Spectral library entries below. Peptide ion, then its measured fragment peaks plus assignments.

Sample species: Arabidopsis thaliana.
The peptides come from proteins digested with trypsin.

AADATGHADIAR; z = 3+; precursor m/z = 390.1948
147.113=34%
157.133=14%
159.076=25% [internal-TG]
173.128=22%
175.119=44% [y1]
181.061=15%
187.071=27% [internal-AD]
195.087=14% [internal-GH]
199.071=14%
201.123=13%
216.134=14%
227.066=14%
234.145=100%
258.109=14% [b3]
288.204=12%
328.690=25%
333.213=54%
341.686=60% [y6++]
352.677=16%
359.240=39% [y3]
370.196=24% [y7++]
381.177=19%
382.180=25%
400.189=12%
420.721=35% [y8++]
455.195=14%
456.239=26% [y9++]
460.217=20%
472.271=18%
474.268=40% [y4]
513.753=32% [y10++]
534.332=32%
545.305=80% [y5]
549.269=13% [y11++]
613.324=13%
623.276=19%
649.362=13%
682.366=23% [y6]
739.385=44% [y7]
840.434=15% [y8]
Probability: 98%

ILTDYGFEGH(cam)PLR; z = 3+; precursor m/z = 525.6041
167.093=6%
170.059=5%
175.119=12% [y1]
189.087=6% [internal-TD-CO]
199.180=69% [a2]
217.081=9% [internal-TD]
227.175=30% [b2]
251.103=5%
312.158=5%
336.119=4% [internal-DYG]
385.255=48% [y3]
456.739=7% [y7++]
481.907=11%
485.248=32% [y8++]
491.581=5%
519.599=14% [p-H2O+++]
520.265=11%
566.780=59% [y9++]
579.336=7% [y4]
624.294=23% [y10++]
636.355=27% [y5]
665.812=10% [y11-H2O++]
674.817=100% [y11++]
676.339=4%
679.807=8%
680.310=10%
722.356=9% [y12-H2O++]
729.444=4%
731.360=22% [y12++]
732.353=5%
747.388=5% [y6-H2O]
748.307=6%
765.397=23% [y6]
805.414=4%
912.462=9% [y7]
936.389=6%
964.381=7%
969.486=31% [y8]
1132.550=10% [y9]
1247.590=5% [y10]
Probability: 90%